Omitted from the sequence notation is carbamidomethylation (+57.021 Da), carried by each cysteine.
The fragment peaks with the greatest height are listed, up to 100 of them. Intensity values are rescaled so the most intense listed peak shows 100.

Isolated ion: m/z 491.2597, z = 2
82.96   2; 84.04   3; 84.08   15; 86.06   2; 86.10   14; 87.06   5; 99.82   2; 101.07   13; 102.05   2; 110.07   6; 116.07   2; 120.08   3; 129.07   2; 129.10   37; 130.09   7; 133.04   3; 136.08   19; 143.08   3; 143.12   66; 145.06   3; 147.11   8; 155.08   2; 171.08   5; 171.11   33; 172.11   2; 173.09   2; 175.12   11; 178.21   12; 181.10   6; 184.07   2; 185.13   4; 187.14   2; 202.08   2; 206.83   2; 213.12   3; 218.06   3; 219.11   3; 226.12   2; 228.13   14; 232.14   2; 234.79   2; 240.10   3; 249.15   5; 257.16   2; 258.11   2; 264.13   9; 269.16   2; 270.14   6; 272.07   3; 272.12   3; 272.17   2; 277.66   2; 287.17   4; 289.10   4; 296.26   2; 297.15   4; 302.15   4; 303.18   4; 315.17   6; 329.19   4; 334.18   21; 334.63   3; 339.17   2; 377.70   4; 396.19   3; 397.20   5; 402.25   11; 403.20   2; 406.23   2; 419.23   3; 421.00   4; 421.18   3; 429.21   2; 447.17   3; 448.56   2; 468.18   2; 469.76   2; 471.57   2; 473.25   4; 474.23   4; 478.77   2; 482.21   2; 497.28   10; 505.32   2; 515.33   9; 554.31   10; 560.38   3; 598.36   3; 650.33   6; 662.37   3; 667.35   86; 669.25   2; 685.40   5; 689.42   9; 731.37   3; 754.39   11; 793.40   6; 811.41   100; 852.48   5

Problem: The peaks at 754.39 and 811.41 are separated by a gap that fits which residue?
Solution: A gap of 57.02 fits glycine (G), residue mass 57.02.

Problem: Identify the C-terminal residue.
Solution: It is lysine (K).

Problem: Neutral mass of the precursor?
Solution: The m/z less the proton mass (1.00728), all multiplied by 2, is 980.505 Da.

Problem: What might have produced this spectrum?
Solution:
  GIGAEFM[Oxidation]LK	0.95

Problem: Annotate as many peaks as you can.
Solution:
| m/z | ion |
|---|---|
| 811.41 | y7 |
| 143.12 | a2 |
| 129.10 | y1-H2O |
| 171.11 | b2 |
| 84.08 | imm(K-NH3) |
| 228.13 | b3 |
| 86.10 | imm(L/I) |
| 754.39 | y6 |
| 554.31 | y4 |
| 147.11 | y1 |
| 130.09 | y1-NH3 |
| 793.40 | y7-H2O |
| 397.20 | y7-H2O²⁺ |
| 377.70 | y6²⁺ |
| 240.10 | int. GAE-H2O |
| 84.04 | imm(E-H2O) |
| 120.08 | imm(F) |
| 258.11 | int. GAE |
| 102.05 | imm(E) |
| 277.66 | y4²⁺ |